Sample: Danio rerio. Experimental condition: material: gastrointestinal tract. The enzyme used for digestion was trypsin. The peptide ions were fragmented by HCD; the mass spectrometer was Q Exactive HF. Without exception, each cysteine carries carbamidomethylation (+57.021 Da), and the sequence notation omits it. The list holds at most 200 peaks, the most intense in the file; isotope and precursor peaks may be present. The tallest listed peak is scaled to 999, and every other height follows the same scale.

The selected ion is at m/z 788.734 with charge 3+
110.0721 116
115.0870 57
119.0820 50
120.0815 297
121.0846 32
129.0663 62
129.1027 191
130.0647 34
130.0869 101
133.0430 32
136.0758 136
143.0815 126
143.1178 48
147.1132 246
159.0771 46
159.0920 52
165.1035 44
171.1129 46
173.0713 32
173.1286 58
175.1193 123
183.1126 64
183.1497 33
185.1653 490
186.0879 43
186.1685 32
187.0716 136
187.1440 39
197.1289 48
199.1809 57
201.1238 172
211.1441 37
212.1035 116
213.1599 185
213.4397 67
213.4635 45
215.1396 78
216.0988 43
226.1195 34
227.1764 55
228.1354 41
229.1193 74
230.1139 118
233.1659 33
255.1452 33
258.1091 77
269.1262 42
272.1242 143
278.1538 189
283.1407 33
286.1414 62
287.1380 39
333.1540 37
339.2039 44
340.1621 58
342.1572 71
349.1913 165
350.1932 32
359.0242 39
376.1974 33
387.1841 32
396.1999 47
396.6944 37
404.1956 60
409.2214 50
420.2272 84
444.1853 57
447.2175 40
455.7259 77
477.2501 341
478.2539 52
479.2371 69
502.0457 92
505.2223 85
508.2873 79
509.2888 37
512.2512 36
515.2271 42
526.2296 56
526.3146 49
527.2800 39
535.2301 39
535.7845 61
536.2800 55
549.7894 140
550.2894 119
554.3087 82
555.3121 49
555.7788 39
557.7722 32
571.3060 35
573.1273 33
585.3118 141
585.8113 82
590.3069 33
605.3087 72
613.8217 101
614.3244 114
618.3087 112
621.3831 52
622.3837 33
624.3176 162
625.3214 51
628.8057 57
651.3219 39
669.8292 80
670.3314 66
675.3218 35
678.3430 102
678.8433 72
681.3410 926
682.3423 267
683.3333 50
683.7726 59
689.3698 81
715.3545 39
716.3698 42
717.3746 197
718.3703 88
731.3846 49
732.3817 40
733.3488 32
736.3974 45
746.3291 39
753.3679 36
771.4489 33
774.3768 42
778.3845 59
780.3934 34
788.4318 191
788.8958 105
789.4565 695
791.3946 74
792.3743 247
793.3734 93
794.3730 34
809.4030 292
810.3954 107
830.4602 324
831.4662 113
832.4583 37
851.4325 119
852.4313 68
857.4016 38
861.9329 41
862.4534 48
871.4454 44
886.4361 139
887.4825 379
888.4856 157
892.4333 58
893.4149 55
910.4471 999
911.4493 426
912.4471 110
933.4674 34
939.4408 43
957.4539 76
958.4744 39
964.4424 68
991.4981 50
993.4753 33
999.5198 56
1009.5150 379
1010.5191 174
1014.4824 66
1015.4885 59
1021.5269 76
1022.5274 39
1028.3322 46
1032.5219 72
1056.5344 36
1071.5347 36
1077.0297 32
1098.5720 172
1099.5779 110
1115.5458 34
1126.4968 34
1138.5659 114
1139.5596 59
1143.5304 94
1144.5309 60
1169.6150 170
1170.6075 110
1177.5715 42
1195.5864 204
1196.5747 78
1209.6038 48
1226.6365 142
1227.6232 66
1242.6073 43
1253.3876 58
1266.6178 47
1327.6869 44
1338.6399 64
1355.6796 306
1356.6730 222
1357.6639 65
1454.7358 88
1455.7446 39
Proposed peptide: VIGFHYLGPNAGEVTQGFGAAMK, 0.99
Modifications: none
Formula: C108H162N28O30S
Theoretical neutral mass: 2363.1732 Da
Matched intensity: 67%
Bonds covered: 18 of 22
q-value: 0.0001
Order taken from the database: V1-I2, G3-H5, P9-N10
Peak assignments: 147.1132 is y1 | 278.1538 is y2 | 349.1913 is y3 | 420.2272 is y4 | 477.2501 is y5 | 624.3176 is y6 | 681.3410 is y7 | 809.4030 is y8 | 910.4471 is y9 | 455.7259 is y9^2 | 1009.5150 is y10 | 1138.5659 is y11 | 1195.5864 is y12 | 1266.6178 is y13 | 213.1599 is b2 | 554.3087 is b5 | 717.3746 is b6 | 830.4602 is b7 | 887.4825 is b8 | 1098.5720 is b10 | 549.7894 is b10^2 | 1169.6150 is b11 | 585.3118 is b11^2 | 1226.6365 is b12 | 613.8217 is b12^2 | 1355.6796 is b13 | 678.3430 is b13^2 | 1454.7358 is b14 | 129.1027 is y1-18 | 130.0869 is y1-17 | 792.3743 is y8-17 | 396.6944 is y8-17^2 | 892.4333 is y9-18 | 893.4149 is y9-17 | 447.2175 is y9-17^2 | 991.4981 is y10-18 | 1177.5715 is y12-18 | 1209.6038 is b12-17 | 605.3087 is b12-17^2 | 1338.6399 is b13-17 | 669.8292 is b13-17^2 | 861.9329 is b17-18^2 | 185.1653 is a2 | 526.3146 is a5 | 1327.6869 is a13 | 115.0870 is internal-AA-28 | 129.0663 is internal-AG | 143.0815 is internal-AA | 143.1178 is internal-IG-28 | 159.0771 is internal-GE-28 | 171.1129 is internal-IG | 173.1286 is internal-VT-28 | 183.1126 is internal-VT-18 | 186.0879 is internal-NA | 187.0716 is internal-GE | 201.1238 is internal-VT | 212.1035 is internal-PN | 229.1193 is internal-EV | 230.1139 is internal-TQ | 258.1091 is internal-AGE | 269.1262 is internal-GPN | 283.1407 is internal-PNA | 286.1414 is internal-GEV | 287.1380 is internal-TQG | 333.1540 is internal-QGF | 340.1621 is internal-GPNA | 342.1572 is internal-GFH | 505.2223 is internal-GFHY | 110.0721 is imm. H | 120.0815 is imm. F | 136.0758 is imm. Y | 121.0846 is imm. F isotope | 186.1685 is a2 isotope | 350.1932 is y3 isotope | 478.2539 is y5 isotope | 550.2894 is b10^2 isotope | 555.3121 is b5 isotope | 585.8113 is b11^2 isotope | 614.3244 is b12^2 isotope | 625.3214 is y6 isotope | 670.3314 is b13-17^2 isotope | 678.8433 is b13^2 isotope | 682.3423 is y7 isotope | 793.3734 is y8-17 isotope | 794.3730 is y8-17 2nd isotope | 831.4662 is b7 isotope | 888.4856 is b8 isotope | 911.4493 is y9 isotope | 912.4471 is y9 2nd isotope | 1010.5191 is y10 isotope | 1099.5779 is b10 isotope | 1139.5596 is y11 isotope | 1356.6730 is b13 isotope | 1455.7446 is b14 isotope